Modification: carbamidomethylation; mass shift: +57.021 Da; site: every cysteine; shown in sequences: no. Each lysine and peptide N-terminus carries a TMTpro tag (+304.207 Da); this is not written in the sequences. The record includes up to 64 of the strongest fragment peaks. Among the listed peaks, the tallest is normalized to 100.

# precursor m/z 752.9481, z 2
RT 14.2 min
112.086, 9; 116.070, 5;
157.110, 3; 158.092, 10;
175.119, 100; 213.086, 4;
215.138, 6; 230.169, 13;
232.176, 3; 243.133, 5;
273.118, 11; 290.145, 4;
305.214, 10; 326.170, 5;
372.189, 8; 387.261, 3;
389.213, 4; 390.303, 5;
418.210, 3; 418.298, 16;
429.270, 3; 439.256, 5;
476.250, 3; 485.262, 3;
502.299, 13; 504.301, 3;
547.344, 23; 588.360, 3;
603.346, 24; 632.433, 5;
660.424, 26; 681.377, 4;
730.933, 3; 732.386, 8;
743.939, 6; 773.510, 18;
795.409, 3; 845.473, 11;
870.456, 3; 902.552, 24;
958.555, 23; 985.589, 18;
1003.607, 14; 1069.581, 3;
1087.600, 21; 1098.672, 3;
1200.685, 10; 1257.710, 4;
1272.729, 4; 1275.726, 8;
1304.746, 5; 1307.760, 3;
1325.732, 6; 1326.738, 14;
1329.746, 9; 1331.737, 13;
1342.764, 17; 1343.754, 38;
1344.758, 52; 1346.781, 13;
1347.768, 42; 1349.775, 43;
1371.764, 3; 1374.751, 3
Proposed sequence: LEILETIVDR - very strong
Mods: only the fixed ones
Precursor mass error: -1.1 ppm
Protein: 5'-AMP-activated protein kinase subunit gamma-2 (PRKAG2, Q9UGJ0)
Location: 514-523
Species: Homo sapiens
Residues the ladder does not order: none
Ions assigned: 175.119 is y1 | 660.424 is b3 | 902.552 is b5 | 603.346 is y5 | 547.344 is b2 | 958.555 is y8 | 1087.600 is y9 | 773.510 is b4 | 985.589 is b6-H2O | 418.298 is b1 | 1003.607 is b6 | 502.299 is y4 | 273.118 is y2-NH3 | 845.473 is y7 | 305.214 is whole tag | 158.092 is y1-NH3 | 112.086 is imm R-NH3 | 372.189 is y3-NH3 | 732.386 is y6 | 215.138 is internal-TI | 743.939 is precursor-H2O^2 | 390.303 is a1 | 632.433 is a3 | 243.133 is internal-EI | 389.213 is y3 | 290.145 is y2 | 1098.672 is b7-H2O | 157.110 is y1-H2O | 485.262 is internal-EILE | 1069.581 is y9-H2O

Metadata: The sample was taken from Homo sapiens. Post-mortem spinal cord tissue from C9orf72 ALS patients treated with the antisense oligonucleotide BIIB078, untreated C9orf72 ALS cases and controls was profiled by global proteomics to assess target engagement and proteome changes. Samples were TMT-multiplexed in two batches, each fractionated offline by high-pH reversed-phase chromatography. Peptides were generated by digestion with trypsin. These are HCD spectra acquired on Orbitrap Astral.